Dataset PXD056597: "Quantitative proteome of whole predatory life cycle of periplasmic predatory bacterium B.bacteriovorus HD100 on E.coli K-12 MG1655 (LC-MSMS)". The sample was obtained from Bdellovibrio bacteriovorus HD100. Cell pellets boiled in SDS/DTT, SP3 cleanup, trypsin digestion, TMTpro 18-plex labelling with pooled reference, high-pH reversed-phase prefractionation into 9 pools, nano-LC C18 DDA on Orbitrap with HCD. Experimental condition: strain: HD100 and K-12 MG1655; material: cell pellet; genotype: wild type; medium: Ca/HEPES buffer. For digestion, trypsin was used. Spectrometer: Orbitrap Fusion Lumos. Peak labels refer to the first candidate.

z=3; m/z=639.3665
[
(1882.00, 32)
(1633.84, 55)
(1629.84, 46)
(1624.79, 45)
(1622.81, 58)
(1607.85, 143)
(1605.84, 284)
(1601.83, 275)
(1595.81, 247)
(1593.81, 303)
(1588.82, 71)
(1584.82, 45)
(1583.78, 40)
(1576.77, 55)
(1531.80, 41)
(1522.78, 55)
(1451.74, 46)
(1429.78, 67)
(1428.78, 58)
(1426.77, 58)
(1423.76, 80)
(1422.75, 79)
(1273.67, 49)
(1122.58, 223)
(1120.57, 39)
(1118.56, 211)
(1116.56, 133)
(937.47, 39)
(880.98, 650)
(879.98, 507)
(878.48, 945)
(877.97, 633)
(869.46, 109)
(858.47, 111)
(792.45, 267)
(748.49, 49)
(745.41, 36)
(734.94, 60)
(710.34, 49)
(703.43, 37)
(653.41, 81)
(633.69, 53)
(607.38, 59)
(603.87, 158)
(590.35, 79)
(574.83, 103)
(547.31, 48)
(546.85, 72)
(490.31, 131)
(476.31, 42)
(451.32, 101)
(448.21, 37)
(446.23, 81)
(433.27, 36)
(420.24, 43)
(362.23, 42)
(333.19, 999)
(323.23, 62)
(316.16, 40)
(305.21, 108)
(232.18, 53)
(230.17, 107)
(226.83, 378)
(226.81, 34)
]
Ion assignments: 333.19 [y3], 448.21 [y4], 710.34 [y6], 937.47 [y8], 362.23 [b1], 433.27 [b2], 547.31 [b3], 490.31 [b4^2], 546.85 [b5^2], 603.87 [b6^2], 653.41 [b7^2], 734.94 [b8^2], 792.45 [b9^2], 316.16 [y3-NH3], 633.69 [prec-NH3^3], 305.21 [intact tag]
Peptide call: (tmtpro)-GANK(tmtpro)LNVYDGTR
P(correct): 99%
Other possibilities: none in contention
Chemical formula: C71[13C]14H140N20[15N]4O25
Calculated monoisotopic mass: 1915.0773 Da
Bond coverage: 9 of 11
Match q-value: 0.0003
Protein match: Cis/trans isomerase (cti, Q6MMH8)
Location: 91-102
Neutral mass: 1915.078 Da
Order not shown by the fragments: G10-R12